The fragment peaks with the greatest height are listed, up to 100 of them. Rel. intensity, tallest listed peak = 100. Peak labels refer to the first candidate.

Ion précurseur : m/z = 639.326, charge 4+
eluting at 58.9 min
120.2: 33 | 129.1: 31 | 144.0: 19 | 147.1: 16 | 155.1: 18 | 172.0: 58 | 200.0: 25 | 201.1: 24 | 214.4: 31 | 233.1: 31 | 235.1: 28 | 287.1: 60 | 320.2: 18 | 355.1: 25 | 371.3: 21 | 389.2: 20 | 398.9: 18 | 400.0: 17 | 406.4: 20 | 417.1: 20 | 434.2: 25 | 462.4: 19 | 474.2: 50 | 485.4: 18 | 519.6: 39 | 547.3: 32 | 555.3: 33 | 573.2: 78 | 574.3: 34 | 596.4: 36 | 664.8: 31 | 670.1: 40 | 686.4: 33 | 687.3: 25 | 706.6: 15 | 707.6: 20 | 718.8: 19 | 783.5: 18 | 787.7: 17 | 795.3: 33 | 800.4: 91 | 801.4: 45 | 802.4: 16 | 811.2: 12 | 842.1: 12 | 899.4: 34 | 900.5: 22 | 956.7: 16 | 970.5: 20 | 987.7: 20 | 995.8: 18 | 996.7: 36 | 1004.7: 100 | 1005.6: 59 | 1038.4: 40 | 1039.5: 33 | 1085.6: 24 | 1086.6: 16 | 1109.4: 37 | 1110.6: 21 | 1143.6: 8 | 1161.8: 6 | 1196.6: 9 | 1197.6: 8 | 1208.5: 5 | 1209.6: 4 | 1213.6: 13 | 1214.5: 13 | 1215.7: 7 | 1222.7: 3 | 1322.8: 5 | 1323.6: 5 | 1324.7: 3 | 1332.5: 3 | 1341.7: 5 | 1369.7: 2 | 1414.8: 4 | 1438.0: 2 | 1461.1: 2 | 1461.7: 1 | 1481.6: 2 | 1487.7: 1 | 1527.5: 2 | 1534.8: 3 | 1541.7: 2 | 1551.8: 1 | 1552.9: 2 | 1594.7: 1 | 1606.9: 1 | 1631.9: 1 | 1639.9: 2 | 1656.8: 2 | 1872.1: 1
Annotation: y1 +K at 147.1, y3 +HS at 371.3, y4 +C at 474.2, y5 +V at 573.2, y6 +I at 686.4, y7 +N at 800.4, y8 +V at 899.4, y9 +A at 970.5, y10 +D at 1085.6, y13 2+ +AQQ at 706.6, y18 2+ at 1004.7, y18 3+ at 670.1, y21 3+ +DFL at 795.3, b2 +NG at 172.0, b3 +D at 287.1, b4 +F at 434.2, b5 +L at 547.3, y1-H2O at 129.1, b2-NH3 at 155.1, b4-NH3 at 417.1, a2 at 144.0, b11 or y11 at 1213.6, Imm-F at 120.2, y5 isotope at 574.3, y7 isotope at 801.4, y8 isotope at 900.5, y10 isotope at 1086.6
Proposed peptide: NGDFLPTRLQAQQDAVNIVCHSK 99%
Formula: C109H176N34O35S
Calculated monoisotopic mass: 2553.2758 Da
Bond coverage: 14 of 22
Precursor neutral mass: 2553.275 Da

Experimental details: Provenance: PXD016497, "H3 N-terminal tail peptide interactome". Organism(s): Xenopus laevis. Sample details: material: egg extract; extract: biotinylated H3.3 N-terminal tail peptide pull-down, streptavidin beads. Digestion was done with trypsin. Setup: Orbitrap Fusion, HCD. Low-resolution MS/MS; allow 0.5 m/z on fragment masses.